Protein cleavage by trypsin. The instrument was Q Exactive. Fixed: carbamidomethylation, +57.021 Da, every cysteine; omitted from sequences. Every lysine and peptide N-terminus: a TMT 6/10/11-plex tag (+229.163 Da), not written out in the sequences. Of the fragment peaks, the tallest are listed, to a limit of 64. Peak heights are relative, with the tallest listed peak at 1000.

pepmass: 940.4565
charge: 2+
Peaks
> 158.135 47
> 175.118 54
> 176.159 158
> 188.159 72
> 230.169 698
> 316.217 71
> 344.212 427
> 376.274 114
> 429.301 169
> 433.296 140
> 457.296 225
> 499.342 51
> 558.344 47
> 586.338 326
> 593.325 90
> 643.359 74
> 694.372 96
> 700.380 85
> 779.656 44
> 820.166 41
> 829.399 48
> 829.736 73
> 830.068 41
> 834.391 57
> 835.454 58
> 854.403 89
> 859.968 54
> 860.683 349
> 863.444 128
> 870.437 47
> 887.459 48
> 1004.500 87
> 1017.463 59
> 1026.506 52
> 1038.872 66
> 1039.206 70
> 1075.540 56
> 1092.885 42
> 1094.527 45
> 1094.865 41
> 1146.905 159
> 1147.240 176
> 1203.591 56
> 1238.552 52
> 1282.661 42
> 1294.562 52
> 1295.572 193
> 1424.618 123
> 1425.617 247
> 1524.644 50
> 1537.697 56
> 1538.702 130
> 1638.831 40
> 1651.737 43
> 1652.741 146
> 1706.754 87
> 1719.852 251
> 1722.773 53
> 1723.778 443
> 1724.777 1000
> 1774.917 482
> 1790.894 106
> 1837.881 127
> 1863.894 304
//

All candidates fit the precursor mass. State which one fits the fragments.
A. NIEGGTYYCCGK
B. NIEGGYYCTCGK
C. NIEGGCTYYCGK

B fits best. b and y ions with a match: 9 for A, 14 for B and 9 for C.

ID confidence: 99%
Peaks accounted for: y1+ (376.27); y2+ (433.30); y3+ (593.33); y4+ (694.37); y5+ (854.40); y6+ (1017.46); y9+ (1294.56); b1+ (344.21); b2+ (457.30); b3+ (586.34); b4+ (643.36); b5+ (700.38); b6+ (863.44); b7+ (1026.51); a1+ (316.22); a2+ (429.30); a3+ (558.34); cleaved tag (230.17)